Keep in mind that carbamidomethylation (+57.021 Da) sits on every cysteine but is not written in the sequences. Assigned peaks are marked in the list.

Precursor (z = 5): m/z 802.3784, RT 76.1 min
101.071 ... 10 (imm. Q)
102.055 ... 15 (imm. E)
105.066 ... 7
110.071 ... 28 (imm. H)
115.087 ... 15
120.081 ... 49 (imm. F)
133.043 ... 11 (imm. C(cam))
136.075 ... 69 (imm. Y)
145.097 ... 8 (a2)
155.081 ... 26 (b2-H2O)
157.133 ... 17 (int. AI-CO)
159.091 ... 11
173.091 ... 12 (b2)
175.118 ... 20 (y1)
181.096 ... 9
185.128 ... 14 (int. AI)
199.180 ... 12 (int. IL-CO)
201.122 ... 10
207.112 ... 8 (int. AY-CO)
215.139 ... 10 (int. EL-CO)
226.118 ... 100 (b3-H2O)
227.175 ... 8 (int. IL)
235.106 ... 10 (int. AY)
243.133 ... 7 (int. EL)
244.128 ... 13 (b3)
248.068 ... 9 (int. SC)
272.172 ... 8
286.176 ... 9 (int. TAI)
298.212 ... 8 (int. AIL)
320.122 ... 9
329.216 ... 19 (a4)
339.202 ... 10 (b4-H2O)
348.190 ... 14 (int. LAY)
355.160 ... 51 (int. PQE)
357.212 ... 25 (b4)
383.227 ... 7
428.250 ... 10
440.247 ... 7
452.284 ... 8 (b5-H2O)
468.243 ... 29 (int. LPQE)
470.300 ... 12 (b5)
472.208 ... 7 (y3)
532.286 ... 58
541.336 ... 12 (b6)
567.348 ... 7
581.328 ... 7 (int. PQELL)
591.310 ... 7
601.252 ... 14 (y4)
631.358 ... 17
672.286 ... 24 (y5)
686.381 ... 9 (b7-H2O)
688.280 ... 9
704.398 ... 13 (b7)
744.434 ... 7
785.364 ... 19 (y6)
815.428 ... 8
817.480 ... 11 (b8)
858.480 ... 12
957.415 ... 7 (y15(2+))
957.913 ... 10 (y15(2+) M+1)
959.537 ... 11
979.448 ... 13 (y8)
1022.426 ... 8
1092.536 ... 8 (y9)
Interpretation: ATAILAYLPQELLGTSCYEYFH(+15.99)QDDIGHLAECHR (35%)

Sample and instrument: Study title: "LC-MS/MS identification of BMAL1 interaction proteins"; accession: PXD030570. The sample was obtained from Homo sapiens. Protease for the digest: trypsin. These are HCD spectra acquired on Q Exactive.